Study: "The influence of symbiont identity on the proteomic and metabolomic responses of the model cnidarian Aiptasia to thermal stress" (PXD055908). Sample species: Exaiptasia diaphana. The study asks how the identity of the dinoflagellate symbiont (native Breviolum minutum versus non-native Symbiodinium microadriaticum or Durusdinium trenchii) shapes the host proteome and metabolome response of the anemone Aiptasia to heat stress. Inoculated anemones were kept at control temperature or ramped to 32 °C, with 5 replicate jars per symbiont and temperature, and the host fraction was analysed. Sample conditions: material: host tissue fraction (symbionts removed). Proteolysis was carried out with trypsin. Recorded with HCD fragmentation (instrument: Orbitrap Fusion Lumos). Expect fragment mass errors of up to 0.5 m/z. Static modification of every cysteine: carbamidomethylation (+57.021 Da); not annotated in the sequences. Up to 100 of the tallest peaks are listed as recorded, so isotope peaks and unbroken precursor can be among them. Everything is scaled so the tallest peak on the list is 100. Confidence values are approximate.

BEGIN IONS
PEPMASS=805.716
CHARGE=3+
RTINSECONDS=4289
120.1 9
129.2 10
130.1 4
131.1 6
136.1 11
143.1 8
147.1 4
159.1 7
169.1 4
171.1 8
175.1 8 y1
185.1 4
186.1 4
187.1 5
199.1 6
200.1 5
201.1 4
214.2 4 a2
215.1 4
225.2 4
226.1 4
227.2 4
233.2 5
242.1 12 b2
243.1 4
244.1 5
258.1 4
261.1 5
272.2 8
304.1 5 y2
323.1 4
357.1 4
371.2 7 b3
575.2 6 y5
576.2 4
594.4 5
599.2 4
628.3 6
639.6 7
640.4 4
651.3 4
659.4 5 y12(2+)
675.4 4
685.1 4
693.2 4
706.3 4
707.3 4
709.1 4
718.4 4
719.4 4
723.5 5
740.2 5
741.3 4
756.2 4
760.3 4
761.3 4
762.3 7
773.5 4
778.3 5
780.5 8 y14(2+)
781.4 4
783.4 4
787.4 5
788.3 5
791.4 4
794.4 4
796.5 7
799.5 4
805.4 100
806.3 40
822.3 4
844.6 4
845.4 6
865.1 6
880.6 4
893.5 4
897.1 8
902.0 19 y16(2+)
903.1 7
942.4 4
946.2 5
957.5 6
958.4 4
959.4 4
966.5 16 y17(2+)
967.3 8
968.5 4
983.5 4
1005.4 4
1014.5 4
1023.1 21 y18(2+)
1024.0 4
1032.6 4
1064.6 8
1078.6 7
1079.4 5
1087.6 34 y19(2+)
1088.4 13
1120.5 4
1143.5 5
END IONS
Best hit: LQELENELEEAEARADAAEER - very strong
Monoisotopic mass: 2414.1197 Da | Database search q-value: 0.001 | Taxon: Exaiptasia diaphana | Order not fixed by the main ion series: L1-Q2, N6-E7, L8-E9, E10-D16, A17-E19